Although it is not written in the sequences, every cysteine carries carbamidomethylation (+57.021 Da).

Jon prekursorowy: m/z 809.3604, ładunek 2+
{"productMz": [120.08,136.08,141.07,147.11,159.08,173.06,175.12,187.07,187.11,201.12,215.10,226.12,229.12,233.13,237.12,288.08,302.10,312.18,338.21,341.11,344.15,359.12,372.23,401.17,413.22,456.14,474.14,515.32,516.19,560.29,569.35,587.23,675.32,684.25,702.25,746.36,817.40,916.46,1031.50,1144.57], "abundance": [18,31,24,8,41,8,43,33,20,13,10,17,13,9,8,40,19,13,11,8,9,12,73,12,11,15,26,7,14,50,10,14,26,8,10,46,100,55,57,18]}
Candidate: N(deam)ADGDLDVAADFTHR (0.99)
PTMs: deamidation on N1
Bond coverage: 13 of 14
Source protein: PRO11 (pro11, A0A8S8ZGG8)
Species: Sordaria macrospora
Residues whose order the peaks leave open: N1-A2
Labelled peaks:
y1 +R	175.12
y2 +H	312.18
y3 +T	413.22
y4 +F	560.29
y5 +D	675.32
y6 +A	746.36
y7 +A	817.40
y8 +V	916.46
y9 +D	1031.50
y10 +L	1144.57
b2 +N(deam)A	187.07
b3 +D	302.10
b4 +G	359.12
b5 +D	474.14
b6 +L	587.23
b7 +D	702.25
b4-18	341.11
b5-18	456.14
b7-18	684.25
a2	159.08
DG internal	173.06
DV-28 internal	187.11
DL-28 internal	201.12
DV internal	215.10
DL internal	229.12
DGD internal	288.08
DLD internal	344.15
DGDL internal	401.17
imm. F	120.08

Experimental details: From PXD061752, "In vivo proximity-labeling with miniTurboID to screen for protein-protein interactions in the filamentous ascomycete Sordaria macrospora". The biological source of the sample is Sordaria macrospora. Conditions of this sample: material: mycelium, biotin affinity-enriched proteins; medium: Biomalt maize medium. Enzyme: trypsin. Which instrument? Q Exactive HF. Processing: isotope clusters collapsed and converted to charge 1; other peaks left as measured.